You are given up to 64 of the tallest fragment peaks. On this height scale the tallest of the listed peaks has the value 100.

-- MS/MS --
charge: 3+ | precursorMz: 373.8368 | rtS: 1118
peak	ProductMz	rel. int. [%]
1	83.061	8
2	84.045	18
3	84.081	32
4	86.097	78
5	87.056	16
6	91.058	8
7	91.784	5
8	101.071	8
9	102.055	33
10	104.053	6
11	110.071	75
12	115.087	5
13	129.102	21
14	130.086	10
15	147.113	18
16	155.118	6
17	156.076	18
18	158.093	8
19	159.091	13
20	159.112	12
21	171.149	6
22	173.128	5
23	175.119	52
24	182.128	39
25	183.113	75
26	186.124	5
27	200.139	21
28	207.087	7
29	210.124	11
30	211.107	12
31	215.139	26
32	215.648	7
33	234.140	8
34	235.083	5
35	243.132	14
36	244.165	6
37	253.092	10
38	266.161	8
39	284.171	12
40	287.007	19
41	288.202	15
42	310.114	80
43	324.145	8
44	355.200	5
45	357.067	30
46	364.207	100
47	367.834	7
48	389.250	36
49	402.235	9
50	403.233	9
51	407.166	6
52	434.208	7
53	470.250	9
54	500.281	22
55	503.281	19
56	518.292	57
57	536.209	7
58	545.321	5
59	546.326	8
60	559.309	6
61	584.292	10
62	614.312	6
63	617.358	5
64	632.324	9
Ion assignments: 84.045 is imm E-H2O, 84.081 is imm K-NH3, 87.056 is imm N, 102.055 is imm E, 110.071 is imm H, 129.102 is y1-H2O, 130.086 is y1-NH3, 147.113 is y1, 159.091 is imm W, 235.083 is b2-H2O, 253.092 is b2, 266.161 is y2-H2O, 284.171 is y2, 310.114 is b3, 367.834 is prec-H2O 3+, 407.166 is b4, 434.208 is y7 2+, 470.250 is y3, 536.209 is b5, 584.292 is y4
Sequence: HN(+0.98)GPENWHK - 0.99
Modified residues: deamidation on N2; Theoretical neutral mass: 1118.4894 Da; Precursor error: -0.7 ppm; Explained intensity: 32%; Cleavages seen: 7 of 8; Precursor neutral mass: 1118.489 Da; Residues whose order the peaks leave open: H1-N2

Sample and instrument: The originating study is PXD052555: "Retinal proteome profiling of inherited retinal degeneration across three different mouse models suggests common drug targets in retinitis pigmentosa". The sample was obtained from Mus musculus. The proteins were cleaved with trypsin. Instrument: Q Exactive; fragmentation: HCD.